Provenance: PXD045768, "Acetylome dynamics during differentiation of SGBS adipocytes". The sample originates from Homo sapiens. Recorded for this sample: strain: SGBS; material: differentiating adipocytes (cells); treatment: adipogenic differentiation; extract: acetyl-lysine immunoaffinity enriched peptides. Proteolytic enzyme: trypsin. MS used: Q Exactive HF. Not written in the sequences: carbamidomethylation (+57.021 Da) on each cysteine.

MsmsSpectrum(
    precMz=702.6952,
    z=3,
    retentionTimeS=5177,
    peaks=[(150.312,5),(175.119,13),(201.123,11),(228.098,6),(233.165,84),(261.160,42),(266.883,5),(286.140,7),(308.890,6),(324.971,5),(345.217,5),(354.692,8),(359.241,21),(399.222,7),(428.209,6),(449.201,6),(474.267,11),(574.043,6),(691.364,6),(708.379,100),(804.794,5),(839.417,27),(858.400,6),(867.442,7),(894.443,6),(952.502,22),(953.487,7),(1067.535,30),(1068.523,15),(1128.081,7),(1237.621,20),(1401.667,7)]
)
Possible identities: {"FLLSGTSYK(ac)DLMPHDLAR": 0.99}
PTMs: acetylation on K9 | Molecular formula: C95H148N24O28S | Monoisotopic mass: 2105.0616 Da | Share of listed intensity explained: 80% | Cleavages seen: 9 of 17 | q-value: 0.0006 | Source protein: Trifunctional enzyme subunit beta, mitochondrial (HADHB, P55084) | Taxon: Homo sapiens | Observed mass: 2105.064 Da | Specificity: one end was not made by the enzyme | Order not shown by the fragments: F1-L2, L3-Y8, P13-H14, L16-A17
Fragment annotation: 708.38 -> y6; 233.17 -> a2; 261.16 -> b2; 1067.54 -> y9; 839.42 -> y7; 952.50 -> y8; 359.24 -> y3; 1237.62 -> y10; 175.12 -> y1; 201.12 -> internal LS; 474.27 -> y4; 354.69 -> y6(2+); 286.14 -> internal K(ac)D; 399.22 -> internal K(ac)DL; 449.20 -> internal YK(ac)D; 858.40 -> y15-NH3(2+)